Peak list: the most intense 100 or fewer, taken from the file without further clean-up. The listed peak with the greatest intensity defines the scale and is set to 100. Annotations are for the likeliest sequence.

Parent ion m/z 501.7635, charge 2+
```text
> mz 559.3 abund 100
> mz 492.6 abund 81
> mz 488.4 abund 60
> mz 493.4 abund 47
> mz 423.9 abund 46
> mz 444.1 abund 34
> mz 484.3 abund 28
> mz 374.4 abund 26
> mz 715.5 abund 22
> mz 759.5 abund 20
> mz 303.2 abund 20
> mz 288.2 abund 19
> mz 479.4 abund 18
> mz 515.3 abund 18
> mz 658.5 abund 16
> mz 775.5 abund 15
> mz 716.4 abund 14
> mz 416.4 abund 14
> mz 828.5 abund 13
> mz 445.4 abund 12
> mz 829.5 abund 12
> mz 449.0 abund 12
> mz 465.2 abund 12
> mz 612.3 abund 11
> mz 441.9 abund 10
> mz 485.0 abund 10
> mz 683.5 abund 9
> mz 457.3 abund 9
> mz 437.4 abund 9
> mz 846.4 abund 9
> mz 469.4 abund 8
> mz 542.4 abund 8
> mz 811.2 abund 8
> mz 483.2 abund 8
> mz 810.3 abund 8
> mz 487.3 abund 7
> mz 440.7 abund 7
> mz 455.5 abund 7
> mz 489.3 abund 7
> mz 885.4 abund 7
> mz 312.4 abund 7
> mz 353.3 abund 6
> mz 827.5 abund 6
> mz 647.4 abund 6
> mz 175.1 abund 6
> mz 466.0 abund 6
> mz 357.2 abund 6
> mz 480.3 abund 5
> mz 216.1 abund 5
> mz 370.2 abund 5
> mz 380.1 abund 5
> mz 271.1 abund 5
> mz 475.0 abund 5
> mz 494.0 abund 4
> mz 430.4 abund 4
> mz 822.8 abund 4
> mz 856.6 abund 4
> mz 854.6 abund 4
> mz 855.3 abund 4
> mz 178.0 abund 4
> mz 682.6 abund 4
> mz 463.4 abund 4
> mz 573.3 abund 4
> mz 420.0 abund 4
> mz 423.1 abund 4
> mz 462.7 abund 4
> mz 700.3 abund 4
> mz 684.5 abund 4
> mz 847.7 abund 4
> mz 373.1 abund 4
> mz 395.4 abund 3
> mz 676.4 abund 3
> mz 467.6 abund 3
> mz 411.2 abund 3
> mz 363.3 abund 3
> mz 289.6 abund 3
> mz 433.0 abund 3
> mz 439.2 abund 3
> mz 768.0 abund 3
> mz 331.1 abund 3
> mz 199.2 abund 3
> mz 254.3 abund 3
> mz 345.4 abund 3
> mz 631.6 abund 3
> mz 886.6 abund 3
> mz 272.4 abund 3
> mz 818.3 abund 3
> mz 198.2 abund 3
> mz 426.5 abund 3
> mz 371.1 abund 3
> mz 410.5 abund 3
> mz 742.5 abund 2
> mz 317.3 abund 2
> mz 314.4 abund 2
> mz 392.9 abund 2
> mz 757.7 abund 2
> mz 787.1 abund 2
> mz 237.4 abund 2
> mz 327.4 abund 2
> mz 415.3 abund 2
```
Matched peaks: 175.1 -> y1 +R, 303.2 -> y2 +Q, 374.4 -> y3 +A, 488.4 -> y4 +N, 559.3 -> y5 +A, 658.5 -> y6 +V, 715.5 -> y7 +G, 846.4 -> y8 +M, 423.9 -> y8++, 288.2 -> b3 +GVM, 515.3 -> b6 +GVA, 828.5 -> b9 +NAQ, 542.4 -> y5-NH3, 612.3 -> b7-NH3, 683.5 -> b8-NH3, 492.6 -> p-H2O++, 489.3 -> y4 13C, 684.5 -> b8-NH3 13C
Sequence: GVMGVANAQR
Chance of being right: 99%
Modifications: none
Elemental formula: C40H71N15O13S
Precursor mass error: +4.8 ppm
Explained intensity: 46%
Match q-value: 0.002
Stretches of unproven order: G1-V2

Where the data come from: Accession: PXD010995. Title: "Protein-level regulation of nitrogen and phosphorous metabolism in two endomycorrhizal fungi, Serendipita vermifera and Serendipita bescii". Organism(s): Serendipita vermifera MAFF 305830. The sample: method: 2D LC-MS/MS, LTQ Orbitrap. The peptides come from proteins digested with trypsin. Fragment masses are of low resolution, good to about 0.5 m/z.